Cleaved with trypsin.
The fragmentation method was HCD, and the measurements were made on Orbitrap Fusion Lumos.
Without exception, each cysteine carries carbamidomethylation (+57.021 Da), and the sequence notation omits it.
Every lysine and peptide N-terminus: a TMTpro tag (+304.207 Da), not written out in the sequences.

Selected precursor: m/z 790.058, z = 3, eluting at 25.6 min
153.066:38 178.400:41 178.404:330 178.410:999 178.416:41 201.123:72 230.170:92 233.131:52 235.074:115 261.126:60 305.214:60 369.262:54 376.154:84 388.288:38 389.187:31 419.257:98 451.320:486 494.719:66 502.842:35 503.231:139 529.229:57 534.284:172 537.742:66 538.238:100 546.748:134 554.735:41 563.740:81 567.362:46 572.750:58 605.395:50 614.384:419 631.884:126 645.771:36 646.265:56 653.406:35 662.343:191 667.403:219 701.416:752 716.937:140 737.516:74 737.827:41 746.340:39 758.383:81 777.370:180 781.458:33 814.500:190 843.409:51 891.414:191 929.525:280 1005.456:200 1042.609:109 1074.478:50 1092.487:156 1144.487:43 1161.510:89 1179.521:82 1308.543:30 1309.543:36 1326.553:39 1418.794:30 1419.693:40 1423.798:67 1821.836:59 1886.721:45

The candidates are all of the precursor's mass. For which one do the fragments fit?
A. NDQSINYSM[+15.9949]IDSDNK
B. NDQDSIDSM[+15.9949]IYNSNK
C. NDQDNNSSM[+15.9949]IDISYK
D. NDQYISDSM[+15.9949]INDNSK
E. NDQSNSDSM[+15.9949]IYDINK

The answer is C, NDQDNNSSM[+15.9949]IDISYK.

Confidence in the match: 99%
Assigned peaks: 201.123 (internal IS), 233.131 (internal M[+15.9949]I-CO), 235.074 (internal SM[+15.9949]), 261.126 (internal M[+15.9949]I), 305.214 (intact tag), 376.154 (internal M[+15.9949]ID), 419.257 (b1), 451.320 (y1), 534.284 (b2), 614.384 (y2), 662.343 (b3), 701.416 (y3), 777.370 (b4), 814.500 (y4), 891.414 (b5), 929.525 (y5), 1005.456 (b6), 1042.609 (y6), 1074.478 (b7-H2O), 1092.487 (b7), 1161.510 (b8-H2O), 1179.521 (b8), 1308.543 (b9-H2O), 1309.543 (b9-H2O isotope), 1326.553 (b9)